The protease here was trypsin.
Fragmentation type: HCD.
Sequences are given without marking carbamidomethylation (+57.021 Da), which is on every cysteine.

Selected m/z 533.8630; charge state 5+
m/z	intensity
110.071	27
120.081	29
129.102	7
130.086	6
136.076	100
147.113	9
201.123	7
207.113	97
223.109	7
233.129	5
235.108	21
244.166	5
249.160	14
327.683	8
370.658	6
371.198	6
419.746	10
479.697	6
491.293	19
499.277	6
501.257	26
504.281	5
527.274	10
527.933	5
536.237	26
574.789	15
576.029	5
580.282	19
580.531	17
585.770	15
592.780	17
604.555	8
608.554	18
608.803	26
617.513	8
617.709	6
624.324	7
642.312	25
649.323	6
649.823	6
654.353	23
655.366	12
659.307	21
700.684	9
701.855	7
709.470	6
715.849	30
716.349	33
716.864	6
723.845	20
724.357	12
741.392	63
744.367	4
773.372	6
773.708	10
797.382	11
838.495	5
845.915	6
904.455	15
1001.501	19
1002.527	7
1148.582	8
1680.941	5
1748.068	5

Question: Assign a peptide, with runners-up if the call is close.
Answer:
1. AYISMHSYSQHIVFPYSYTRSK - 99%

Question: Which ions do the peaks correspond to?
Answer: Imm-H 110.071; Imm-F 120.081; y1-H2O 129.102; y1-NH3 130.086; Imm-Y 136.076; y1 147.113; int. IS 201.123; a2 207.113; b2 235.108; y5++ 327.683; y6++ 371.198; y4 491.293; y8++ 501.257; y9++ 574.789; y10++ 624.324; b16+++ 642.312; y5 654.353; y17+++ 700.684; y6-NH3 724.357; y6 741.392; y18+++ 744.367; y19+++ 773.372; y19+++ 13C 773.708; y7 904.455; y8 1001.501; y9 1148.582

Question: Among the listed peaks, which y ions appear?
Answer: y1, y4, y5, y6, y7, y8, y9, y10, y17, y18 and y19.